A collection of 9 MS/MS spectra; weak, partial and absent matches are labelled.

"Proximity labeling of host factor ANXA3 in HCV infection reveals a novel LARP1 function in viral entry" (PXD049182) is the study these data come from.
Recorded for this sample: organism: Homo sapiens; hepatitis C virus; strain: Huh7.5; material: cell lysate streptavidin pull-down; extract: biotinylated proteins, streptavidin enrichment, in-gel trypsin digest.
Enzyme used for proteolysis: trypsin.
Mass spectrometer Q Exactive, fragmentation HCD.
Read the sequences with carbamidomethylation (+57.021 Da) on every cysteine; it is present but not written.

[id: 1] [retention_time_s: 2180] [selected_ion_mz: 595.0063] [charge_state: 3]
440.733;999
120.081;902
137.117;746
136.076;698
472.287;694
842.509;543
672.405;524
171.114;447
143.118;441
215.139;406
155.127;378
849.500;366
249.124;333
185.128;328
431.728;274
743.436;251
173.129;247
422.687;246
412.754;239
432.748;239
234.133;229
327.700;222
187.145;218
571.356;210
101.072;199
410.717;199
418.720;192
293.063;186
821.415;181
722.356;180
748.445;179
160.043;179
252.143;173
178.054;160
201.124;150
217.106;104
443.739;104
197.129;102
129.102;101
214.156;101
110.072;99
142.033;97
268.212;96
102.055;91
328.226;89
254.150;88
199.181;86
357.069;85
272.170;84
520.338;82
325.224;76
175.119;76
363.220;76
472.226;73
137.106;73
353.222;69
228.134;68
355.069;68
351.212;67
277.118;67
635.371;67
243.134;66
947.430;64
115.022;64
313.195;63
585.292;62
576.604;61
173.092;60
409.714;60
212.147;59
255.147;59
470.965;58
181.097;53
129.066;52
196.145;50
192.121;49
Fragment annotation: 155.127 [y1] | 212.147 [y2] | 313.195 [y3] | 520.338 [y5] | 635.371 [y6] | 748.445 [y7] | 849.500 [y8] | 252.143 [b2] | 351.212 [b3] | 722.356 [b7] | 821.415 [b8] | 137.117 [y1-H2O] | 234.133 [b2-H2O] | 101.072 [Q immonium]
Peptide call: DK(+8.01)VQAGDVITIDK(+8.01)ATGK(+8.01) - 90%
Mods: a heavy SILAC label on K2, a heavy SILAC label on K13 and a heavy SILAC label on K17
Theoretical neutral mass: 1781.9949 Da
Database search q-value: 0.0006

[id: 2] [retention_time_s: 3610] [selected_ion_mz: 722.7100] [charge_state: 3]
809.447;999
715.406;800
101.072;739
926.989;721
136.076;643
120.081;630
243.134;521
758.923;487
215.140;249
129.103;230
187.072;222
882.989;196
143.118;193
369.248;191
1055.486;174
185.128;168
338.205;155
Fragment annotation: 185.128 [y1] | 369.248 [y3] | 715.406 [y12++] | 758.923 [y13++] | 809.447 [y14++] | 882.989 [y15++] | 187.072 [b2] | 101.072 [Q immonium] | 120.081 [F immonium]
Peptide call: ADQSFTSPPPR(+10.01)DFLLDIAR(+10.01) - 90%
Mods: a heavy SILAC label on R11 and a heavy SILAC label on R19
Theoretical neutral mass: 2165.1020 Da
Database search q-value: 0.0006

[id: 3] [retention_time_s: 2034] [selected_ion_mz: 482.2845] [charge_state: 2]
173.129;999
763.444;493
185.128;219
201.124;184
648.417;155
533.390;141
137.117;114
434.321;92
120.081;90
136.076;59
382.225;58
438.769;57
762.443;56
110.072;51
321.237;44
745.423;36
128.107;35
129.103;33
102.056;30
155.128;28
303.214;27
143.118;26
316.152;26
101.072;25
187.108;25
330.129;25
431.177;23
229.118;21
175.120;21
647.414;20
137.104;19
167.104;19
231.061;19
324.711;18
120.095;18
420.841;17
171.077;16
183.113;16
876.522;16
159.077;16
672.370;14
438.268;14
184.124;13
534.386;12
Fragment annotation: 185.128 [y1] | 321.237 [y2] | 434.321 [y3] | 533.390 [y4] | 648.417 [y5] | 324.711 [y5++] | 763.444 [y6] | 382.225 [y6++] | 876.522 [y7] | 438.769 [y7++] | 201.124 [b2] | 316.152 [b3] | 431.177 [b4] | 183.113 [b2-H2O] | 173.129 [a2] | 229.118 [internal LD] | 231.061 [internal DD] | 330.129 [internal DDV]
Peptide call: SLDDVIK(+8.01)R(+10.01) - 99%
Mods: a heavy SILAC label on K7 and a heavy SILAC label on R8
Theoretical neutral mass: 962.5516 Da
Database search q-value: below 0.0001

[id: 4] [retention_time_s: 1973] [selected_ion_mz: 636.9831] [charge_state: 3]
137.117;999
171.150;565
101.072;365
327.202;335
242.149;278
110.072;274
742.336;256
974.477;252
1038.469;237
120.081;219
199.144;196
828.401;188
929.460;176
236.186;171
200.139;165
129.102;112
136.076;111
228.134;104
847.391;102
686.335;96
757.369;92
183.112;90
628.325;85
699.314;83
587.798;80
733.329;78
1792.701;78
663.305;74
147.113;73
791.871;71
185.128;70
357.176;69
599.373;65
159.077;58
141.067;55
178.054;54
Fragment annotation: 185.128 [y1] | 242.149 [y2] | 357.176 [y3] | 686.335 [y6] | 757.369 [y7] | 828.401 [y8] | 929.460 [y9] | 663.305 [y13++] | 742.336 [y15++] | 791.871 [y16++] | 199.144 [b2] | 327.202 [b3] | 733.329 [y15-H2O++] | 847.391 [y17-NH3++] | 171.150 [a2] | 141.067 [internal SA-H2O] | 159.077 [internal SA] | 200.139 [internal VQ-CO] | 228.134 [internal VQ] | 101.072 [Q immonium] | 110.072 [H immonium]
Peptide call: VVQVSAGDSHTAALTDDGR(+10.01) - 99%
Mods: a heavy SILAC label on R19
Theoretical neutral mass: 1907.9213 Da
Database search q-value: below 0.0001

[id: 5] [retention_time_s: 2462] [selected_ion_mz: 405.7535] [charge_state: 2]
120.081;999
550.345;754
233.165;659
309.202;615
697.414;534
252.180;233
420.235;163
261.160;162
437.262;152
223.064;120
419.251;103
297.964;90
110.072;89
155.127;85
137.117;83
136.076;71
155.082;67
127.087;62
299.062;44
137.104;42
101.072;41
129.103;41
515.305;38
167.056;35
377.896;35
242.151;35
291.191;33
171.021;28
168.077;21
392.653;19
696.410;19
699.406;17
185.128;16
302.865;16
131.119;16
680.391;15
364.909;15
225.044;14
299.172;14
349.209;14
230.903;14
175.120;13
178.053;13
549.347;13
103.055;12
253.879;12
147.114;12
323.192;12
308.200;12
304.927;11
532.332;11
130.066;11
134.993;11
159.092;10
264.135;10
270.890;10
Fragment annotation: 155.127 [y1] | 252.180 [y2] | 309.202 [y3] | 437.262 [y4] | 550.345 [y5] | 697.414 [y6] | 349.209 [y6++] | 261.160 [b2] | 137.117 [y1-H2O] | 291.191 [y3-H2O] | 419.251 [y4-H2O] | 420.235 [y4-NH3] | 680.391 [y6-NH3] | 233.165 [a2] | 127.087 [internal GP-CO] | 155.082 [internal GP] | 242.151 [internal LQ] | 299.172 [internal LQG] | 101.072 [Q immonium] | 120.081 [F immonium]
Peptide call: LFLQGPK(+8.01) - 99%
Mods: a heavy SILAC label on K7
Theoretical neutral mass: 809.4891 Da
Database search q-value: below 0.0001

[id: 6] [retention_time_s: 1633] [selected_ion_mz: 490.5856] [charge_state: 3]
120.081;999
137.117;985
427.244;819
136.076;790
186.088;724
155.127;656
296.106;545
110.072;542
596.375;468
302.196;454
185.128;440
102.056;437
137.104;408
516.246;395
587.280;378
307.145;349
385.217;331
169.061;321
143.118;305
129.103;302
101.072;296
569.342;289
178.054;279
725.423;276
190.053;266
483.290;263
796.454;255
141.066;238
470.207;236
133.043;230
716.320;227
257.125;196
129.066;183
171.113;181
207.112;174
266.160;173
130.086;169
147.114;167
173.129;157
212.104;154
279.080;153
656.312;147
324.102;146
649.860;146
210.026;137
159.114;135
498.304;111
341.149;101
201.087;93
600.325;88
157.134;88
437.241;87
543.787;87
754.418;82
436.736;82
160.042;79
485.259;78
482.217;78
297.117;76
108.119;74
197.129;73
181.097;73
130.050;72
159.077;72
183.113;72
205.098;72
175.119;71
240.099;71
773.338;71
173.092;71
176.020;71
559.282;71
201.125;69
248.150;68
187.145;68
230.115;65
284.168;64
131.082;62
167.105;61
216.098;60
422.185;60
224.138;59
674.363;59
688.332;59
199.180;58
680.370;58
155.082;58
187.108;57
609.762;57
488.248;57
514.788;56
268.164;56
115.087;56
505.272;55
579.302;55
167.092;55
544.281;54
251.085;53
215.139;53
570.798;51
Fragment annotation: 155.127 [y1] | 284.168 [y2] | 385.217 [y3] | 498.304 [y4] | 569.342 [y5] | 754.418 [y7] | 224.138 [b2] | 516.246 [b4] | 587.280 [b5] | 716.320 [b6] | 773.338 [b7] | 137.117 [y1-H2O] | 266.160 [y2-H2O] | 680.370 [y6-NH3] | 207.112 [b2-NH3] | 488.248 [a4] | 559.282 [a5] | 688.332 [a6] | 101.072 [Q immonium] | 102.056 [E immonium] | 136.076 [Y immonium]
Peptide call: GR(+10.01)YEAEGQALTEK(+8.01) - 99%
Mods: a heavy SILAC label on R2 and a heavy SILAC label on K13
Theoretical neutral mass: 1468.7277 Da
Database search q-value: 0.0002

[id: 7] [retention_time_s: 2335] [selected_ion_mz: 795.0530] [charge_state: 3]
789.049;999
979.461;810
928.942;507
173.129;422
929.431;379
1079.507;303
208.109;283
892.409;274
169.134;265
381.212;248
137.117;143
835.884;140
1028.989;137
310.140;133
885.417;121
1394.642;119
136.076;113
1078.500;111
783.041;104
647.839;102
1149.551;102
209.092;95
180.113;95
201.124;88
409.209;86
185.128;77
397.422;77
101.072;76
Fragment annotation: 185.128 [y1] | 647.839 [y11++] | 835.884 [y14++] | 885.417 [y15++] | 928.942 [y16++] | 979.461 [y17++] | 1028.989 [y18++] | 1079.507 [y19++] | 208.109 [b2-H2O] | 209.092 [b2-NH3] | 310.140 [b3-NH3] | 409.209 [b4-NH3] | 101.072 [a1] | 789.049 [prec-H2O+++] | 173.129 [internal TV-CO] | 201.124 [internal TV]
Peptide call: QPTVTSVCSETSQELAEGQR(+10.01)R(+10.01) - 90%
Mods: a heavy SILAC label on R20 and a heavy SILAC label on R21
Theoretical neutral mass: 2382.1348 Da
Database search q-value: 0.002

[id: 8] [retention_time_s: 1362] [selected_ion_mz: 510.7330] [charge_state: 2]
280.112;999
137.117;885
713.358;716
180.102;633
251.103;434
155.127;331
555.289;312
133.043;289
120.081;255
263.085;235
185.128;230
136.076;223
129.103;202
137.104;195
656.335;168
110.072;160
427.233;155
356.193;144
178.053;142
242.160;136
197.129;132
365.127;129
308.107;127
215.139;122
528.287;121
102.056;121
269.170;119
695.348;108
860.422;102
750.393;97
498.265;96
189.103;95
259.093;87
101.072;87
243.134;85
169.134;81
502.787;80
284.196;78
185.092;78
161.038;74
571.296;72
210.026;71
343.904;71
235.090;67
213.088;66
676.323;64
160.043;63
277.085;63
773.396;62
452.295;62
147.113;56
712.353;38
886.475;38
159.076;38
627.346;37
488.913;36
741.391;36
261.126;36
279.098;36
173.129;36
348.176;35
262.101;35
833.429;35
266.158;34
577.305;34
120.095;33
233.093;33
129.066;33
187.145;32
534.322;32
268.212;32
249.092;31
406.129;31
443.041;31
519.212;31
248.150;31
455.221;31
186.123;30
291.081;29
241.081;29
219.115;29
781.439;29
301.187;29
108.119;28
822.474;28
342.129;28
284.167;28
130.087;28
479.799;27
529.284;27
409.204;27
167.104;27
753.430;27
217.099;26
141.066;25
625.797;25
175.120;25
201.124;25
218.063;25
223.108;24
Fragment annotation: 185.128 [y1] | 356.193 [y3] | 427.233 [y4] | 498.265 [y5] | 555.289 [y6] | 656.335 [y7] | 713.358 [y8] | 860.422 [y9] | 308.107 [b2] | 365.127 [b3] | 695.348 [y8-H2O] | 348.176 [y8-H2O++] | 133.043 [a1] | 280.112 [a2] | 120.081 [F immonium]
Peptide call: CFGTGAAGNR(+10.01) - 99%
Mods: a heavy SILAC label on R10
Theoretical neutral mass: 1019.4482 Da
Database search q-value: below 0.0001

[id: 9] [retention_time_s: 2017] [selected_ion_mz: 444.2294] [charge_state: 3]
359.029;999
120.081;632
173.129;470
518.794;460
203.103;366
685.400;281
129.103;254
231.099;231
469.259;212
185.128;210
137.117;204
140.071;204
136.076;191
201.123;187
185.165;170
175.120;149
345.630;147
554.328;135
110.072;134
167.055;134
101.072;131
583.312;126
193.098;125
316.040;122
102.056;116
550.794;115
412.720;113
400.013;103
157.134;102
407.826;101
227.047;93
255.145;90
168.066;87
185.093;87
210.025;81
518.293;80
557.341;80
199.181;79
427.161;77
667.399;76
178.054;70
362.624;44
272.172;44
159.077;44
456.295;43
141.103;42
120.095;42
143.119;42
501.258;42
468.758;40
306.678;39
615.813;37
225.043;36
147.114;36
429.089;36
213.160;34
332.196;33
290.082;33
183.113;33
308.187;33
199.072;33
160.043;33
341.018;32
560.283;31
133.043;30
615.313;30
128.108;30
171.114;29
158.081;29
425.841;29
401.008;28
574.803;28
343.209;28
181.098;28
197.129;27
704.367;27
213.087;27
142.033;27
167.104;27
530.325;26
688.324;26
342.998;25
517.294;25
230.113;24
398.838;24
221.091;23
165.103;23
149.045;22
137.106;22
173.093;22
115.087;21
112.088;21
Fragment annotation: 185.128 [y1] | 306.678 [y4++] | 501.258 [y7++] | 550.794 [y8++] | 615.313 [y9++] | 231.099 [b2] | 469.259 [y7-CH4SO++] | 518.794 [y8-CH4SO++] | 583.312 [y9-CH4SO++] | 213.087 [b2-H2O] | 203.103 [a2] | 102.056 [E immonium] | 120.081 [F immonium] | 615.813 [y9++ M+1]
Peptide call: TEVLM(+15.99)ENFR(+10.01)R(+10.01) - 45%